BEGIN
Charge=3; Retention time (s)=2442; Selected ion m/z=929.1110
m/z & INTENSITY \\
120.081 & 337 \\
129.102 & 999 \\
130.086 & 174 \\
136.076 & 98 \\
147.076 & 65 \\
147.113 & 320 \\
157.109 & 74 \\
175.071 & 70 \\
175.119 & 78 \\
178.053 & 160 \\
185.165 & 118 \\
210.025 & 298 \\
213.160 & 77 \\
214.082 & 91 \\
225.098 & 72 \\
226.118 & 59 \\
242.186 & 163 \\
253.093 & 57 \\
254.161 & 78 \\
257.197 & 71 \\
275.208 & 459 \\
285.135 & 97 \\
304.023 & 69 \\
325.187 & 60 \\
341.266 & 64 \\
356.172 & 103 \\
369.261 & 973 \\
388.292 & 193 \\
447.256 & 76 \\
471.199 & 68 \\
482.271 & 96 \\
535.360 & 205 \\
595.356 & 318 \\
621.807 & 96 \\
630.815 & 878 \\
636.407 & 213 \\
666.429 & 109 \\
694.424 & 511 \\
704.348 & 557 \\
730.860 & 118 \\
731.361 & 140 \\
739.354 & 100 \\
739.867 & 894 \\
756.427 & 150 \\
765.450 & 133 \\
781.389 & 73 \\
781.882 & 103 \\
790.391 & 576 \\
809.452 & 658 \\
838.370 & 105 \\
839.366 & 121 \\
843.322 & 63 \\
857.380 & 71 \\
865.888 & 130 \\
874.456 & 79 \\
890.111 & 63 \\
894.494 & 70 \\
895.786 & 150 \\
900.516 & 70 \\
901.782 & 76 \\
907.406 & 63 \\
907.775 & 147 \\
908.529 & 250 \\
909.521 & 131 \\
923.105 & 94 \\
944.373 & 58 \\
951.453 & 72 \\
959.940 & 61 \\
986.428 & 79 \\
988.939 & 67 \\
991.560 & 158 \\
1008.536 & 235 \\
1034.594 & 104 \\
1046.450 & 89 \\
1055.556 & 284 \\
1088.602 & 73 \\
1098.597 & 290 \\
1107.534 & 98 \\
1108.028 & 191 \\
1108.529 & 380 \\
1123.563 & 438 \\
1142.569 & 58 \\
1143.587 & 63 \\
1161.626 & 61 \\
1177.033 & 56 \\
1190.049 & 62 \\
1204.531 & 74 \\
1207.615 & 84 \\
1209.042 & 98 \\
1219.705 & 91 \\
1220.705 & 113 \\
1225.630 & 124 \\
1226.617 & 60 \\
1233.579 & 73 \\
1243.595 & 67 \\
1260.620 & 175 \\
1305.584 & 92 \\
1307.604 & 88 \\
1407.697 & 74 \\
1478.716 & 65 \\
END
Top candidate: LVRPEVDVM(ox)C(triox)TAFHDNEETFLKK [0.90]
Cleavages seen: 19 of 22
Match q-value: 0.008
From protein: Albumin (ALB, P02768)
Organism: Homo sapiens
Precursor neutral mass: 2784.311 Da
Fragment annotation:
129.102: y1-H2O
369.261: b3
739.867: y12++
630.815: y10++
809.452: b7
790.391: y13++
704.348: y11++
694.424: b6
275.208: y2
1123.563: y9
120.081: imm. F
147.113: y1
595.356: b5
1055.556: b9
1008.536: y8
636.407: y5
535.360: y4
388.292: y3
1260.620: y10
130.086: y1-NH3
242.186: int(LK)
991.560: b9-CH4SO
907.775: p-CH4SO+++
731.361: y12-NH3++
765.450: y6
865.888: y14++
730.860: y12-H2O++
185.165: a2
666.429: a6
356.172: int(AFH)
781.882: y13-NH3++
1209.042: y20++
285.135: int(FH)
482.271: int(VRPE)
621.807: y10-H2O++
923.105: p-H2O+++
1046.450: y17++
1307.604: b11
254.161: int(RP)
213.160: b2
1407.697: y11
781.389: y13-H2O++
225.098: int(HD-CO)
857.380: y14-NH3++
257.197: y2-H2O
894.494: y7
471.199: int(AFHD)
1243.595: y10-NH3
988.939: y16++
1478.716: y12
341.266: a3
253.093: int(HD)
1177.033: y20-CH4SO++

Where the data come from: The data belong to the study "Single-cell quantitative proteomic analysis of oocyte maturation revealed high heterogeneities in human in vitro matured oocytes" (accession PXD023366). Biological source: Homo sapiens. The sample: material: oocyte (single cell); time: metaphase II; treatment: in vitro maturation. Proteins were cut into peptides with trypsin. MS/MS on Q Exactive HF, fragmentation by HCD.